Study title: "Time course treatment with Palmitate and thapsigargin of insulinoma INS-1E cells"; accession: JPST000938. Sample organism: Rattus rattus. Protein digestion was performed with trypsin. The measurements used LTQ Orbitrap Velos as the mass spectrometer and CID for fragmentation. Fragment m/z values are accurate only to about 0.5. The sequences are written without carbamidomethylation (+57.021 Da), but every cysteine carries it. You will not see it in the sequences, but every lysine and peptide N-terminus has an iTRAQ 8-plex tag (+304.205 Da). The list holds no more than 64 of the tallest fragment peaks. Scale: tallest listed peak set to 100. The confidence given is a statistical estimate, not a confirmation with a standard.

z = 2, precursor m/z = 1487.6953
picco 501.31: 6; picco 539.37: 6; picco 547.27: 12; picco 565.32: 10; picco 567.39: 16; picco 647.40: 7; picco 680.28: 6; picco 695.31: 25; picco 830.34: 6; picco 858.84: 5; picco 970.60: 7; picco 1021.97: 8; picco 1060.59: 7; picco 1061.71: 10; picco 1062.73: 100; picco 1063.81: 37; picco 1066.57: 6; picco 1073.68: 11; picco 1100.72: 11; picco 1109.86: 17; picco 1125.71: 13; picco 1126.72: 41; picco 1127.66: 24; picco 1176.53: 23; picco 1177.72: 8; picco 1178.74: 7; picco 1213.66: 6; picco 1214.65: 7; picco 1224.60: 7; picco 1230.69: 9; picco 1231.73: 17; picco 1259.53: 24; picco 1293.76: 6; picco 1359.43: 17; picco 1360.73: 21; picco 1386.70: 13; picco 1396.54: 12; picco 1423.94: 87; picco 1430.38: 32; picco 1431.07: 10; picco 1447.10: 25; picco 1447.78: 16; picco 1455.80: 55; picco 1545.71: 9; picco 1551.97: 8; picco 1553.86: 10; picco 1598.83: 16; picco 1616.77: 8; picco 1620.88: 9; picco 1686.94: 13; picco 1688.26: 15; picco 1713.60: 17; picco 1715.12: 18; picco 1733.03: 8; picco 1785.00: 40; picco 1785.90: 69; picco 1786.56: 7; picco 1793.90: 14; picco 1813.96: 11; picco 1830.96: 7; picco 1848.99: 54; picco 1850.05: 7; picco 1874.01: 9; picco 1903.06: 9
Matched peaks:
a(2) 539.37
y(4)-H2O 547.27
y(4) 565.32
b(2) 567.39
b(3) 695.31
a(4) 830.34
a(6) 1073.68
y(6) 1126.72
y(6) M+1 1127.66
b(7)-NH3 1213.66
y(7)-NH3 1224.60
b(7) 1230.69
b(8) 1359.43
y(10)-NH3 1598.83
b(12)-H2O 1830.96
b(12) 1848.99
b(12) M+1 1850.05
y(12) 1874.01
Best match: DFQYNEEEM(ox)RADKEEM(ox)NR - strong, 90%
Bond coverage: 7 of 17
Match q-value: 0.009
Neutral mass: 2973.376 Da
Order taken from the database: D1-F2, Y4-E6, M9-D12, K13-E14, E15-R18